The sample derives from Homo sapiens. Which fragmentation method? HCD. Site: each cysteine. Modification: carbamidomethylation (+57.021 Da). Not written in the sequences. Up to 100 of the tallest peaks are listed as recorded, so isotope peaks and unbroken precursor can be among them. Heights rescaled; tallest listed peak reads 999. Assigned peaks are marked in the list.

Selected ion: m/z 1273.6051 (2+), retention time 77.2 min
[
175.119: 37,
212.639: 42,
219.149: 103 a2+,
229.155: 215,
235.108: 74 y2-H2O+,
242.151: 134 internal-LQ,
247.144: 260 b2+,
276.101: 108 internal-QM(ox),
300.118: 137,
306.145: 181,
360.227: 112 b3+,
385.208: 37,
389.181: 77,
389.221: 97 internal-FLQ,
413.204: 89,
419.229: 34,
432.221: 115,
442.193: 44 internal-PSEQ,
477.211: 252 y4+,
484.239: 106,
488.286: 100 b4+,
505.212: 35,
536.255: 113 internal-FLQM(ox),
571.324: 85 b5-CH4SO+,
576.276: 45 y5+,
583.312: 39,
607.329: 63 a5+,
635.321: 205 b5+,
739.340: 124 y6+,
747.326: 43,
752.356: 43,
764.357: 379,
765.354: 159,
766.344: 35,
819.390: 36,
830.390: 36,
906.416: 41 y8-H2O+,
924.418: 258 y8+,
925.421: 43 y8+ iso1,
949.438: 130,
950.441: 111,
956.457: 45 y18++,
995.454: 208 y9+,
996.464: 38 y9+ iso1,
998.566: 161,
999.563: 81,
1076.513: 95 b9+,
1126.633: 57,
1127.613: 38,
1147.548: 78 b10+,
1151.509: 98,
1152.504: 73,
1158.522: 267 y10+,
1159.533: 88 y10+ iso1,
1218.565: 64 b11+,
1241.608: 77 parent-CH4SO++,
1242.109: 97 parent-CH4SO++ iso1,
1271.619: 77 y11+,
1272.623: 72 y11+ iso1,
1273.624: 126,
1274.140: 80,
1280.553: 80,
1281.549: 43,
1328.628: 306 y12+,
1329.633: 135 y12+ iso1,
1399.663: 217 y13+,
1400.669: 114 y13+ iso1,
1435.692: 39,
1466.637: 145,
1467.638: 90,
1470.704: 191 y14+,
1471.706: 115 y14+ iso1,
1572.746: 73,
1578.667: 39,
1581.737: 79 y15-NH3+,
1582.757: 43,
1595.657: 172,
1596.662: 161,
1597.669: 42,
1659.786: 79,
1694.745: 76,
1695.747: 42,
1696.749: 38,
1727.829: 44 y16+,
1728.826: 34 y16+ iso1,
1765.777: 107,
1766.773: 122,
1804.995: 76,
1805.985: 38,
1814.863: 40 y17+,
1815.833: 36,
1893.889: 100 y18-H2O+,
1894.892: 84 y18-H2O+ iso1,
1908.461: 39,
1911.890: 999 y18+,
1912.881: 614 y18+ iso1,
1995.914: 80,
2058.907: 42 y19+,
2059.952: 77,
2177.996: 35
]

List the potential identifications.
VFLQM(ox)PSEQAAGLYAGQYVHSSF 0.99

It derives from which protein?
Collagen alpha-1(VIII) chain (COL8A1, P27658), residues 714 to 736.